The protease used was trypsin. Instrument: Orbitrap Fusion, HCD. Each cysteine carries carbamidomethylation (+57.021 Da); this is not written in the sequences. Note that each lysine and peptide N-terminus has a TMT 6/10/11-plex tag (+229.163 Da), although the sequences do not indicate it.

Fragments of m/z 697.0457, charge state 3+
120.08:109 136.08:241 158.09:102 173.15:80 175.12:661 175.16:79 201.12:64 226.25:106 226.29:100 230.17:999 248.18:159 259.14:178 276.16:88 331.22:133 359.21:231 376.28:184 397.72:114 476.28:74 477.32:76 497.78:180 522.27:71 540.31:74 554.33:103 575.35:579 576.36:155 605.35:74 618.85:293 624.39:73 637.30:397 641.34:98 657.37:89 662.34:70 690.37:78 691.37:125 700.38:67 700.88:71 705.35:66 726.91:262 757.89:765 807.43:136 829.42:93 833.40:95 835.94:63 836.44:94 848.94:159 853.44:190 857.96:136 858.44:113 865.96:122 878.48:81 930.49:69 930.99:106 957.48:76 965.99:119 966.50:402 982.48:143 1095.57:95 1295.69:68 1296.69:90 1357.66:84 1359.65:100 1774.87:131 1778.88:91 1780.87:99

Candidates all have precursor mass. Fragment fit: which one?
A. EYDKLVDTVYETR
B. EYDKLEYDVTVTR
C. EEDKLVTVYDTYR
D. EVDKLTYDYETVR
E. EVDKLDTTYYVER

B - EYDKLEYDVTVTR. Matched b and y ions per candidate: 11 for A, 20 for B, 3 for C, 4 for D and 3 for E.

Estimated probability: 0.99
Assignments: 230.17 (whole tag), 757.89 (b8^2), 175.12 (y1), 575.35 (y5), 637.30 (b3), 618.85 (b6^2), 726.91 (y10^2), 136.08 (Imm-Y), 359.21 (b1), 853.44 (y7), 497.78 (b4^2), 259.14 (y2-NH3), 848.94 (b10-H2O^2), 982.48 (y8), 807.43 (b9^2), 857.96 (b10^2), 331.22 (a1), 691.37 (precursor-NH3^3), 865.96 (y12^2), 554.33 (b5^2), 158.09 (y1-NH3), 1095.57 (y9), 276.16 (y2), 690.37 (y6), 476.28 (y4), 700.88 (b7^2 iso1), 522.27 (b2), 700.38 (b7^2), 201.12 (internal-VT)